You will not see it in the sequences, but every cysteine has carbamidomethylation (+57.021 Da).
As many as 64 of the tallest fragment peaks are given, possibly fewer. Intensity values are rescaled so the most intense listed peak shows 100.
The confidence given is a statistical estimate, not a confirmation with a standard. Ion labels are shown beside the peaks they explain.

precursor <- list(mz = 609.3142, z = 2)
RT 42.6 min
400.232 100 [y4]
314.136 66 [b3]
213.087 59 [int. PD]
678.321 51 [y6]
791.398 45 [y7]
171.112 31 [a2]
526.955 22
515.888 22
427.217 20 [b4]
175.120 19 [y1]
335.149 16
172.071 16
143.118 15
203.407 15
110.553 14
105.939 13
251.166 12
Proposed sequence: TPDIIYDAPGR
Chance of being right: 0.99
Elemental formula: C54H84N14O18 | Precursor error: +4.1 ppm | Share of listed intensity explained: 73% | Bond coverage: 5 of 10 | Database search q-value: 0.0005 | Source protein: Extracellular solute-binding protein (HMPREF9195_02353, A0AA87TFF8) | Residues: 97-107 | Measured neutral mass: 1216.614 Da | Stretches of unproven order: T1-D3, Y6-D7, A8-G10

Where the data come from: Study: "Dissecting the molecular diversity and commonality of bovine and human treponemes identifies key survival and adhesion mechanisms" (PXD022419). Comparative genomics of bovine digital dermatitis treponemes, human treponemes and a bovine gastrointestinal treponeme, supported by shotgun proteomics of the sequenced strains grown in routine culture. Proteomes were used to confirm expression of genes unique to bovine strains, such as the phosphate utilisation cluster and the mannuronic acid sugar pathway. The sample: material: cell pellet. Protease: trypsin. Mass spectrometer: Q Exactive.